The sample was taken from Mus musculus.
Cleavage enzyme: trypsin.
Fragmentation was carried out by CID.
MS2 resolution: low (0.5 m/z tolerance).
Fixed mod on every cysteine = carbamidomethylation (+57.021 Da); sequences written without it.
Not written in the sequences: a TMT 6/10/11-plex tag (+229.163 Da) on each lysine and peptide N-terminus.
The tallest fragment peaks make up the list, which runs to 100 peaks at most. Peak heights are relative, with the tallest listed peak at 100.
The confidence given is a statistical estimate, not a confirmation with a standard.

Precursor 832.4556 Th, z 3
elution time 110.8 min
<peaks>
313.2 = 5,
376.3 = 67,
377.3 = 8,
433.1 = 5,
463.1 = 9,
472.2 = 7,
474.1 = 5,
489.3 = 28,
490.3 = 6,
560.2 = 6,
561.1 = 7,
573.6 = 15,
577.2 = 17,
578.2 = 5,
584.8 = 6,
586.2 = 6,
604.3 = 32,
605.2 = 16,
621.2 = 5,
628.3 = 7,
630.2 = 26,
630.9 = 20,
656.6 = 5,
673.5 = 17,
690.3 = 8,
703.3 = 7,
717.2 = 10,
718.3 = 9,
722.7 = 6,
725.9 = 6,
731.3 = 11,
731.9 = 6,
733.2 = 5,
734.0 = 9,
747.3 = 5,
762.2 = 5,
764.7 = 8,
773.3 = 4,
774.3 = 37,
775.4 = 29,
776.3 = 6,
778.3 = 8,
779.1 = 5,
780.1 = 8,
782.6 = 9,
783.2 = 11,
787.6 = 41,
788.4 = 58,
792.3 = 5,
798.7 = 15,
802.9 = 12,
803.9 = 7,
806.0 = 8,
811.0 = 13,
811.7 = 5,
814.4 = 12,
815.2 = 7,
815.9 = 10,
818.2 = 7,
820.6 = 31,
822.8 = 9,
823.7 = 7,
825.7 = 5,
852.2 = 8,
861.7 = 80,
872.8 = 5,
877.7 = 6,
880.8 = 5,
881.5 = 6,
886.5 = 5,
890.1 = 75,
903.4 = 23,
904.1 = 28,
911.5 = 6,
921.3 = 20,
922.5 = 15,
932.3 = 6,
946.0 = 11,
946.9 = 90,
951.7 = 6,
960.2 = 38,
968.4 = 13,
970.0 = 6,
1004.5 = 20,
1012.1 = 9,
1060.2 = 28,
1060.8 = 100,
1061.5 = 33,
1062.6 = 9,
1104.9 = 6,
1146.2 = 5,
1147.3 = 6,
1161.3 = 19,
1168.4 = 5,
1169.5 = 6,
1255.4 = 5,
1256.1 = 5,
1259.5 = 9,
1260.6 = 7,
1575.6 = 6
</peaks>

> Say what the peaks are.
376.3 (y1), 377.3 (y1 iso1), 472.2 (b2), 489.3 (y2), 490.3 (y2 iso1), 586.2 (y3-18), 604.3 (y3), 605.2 (y3 iso1), 630.2 (b9(2+)), 717.2 (y4), 731.3 (b11(2+)), 774.3 (y5), 787.6 (b12(2+)), 861.7 (b13(2+)), 890.1 (b14(2+)), 903.4 (y6-18), 921.3 (y6), 922.5 (y6 iso1), 946.9 (b15(2+)), 1060.8 (b17(2+)), 1259.5 (b9), 1260.6 (b9 iso1)

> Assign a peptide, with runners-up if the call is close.
ELTEESDLLSDIFGLDLK - 0.99

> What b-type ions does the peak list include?
b2, b9, b11, b12, b13, b14, b15 and b17.

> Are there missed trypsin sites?
None present.

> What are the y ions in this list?
y1, y2, y3, y4, y5 and y6.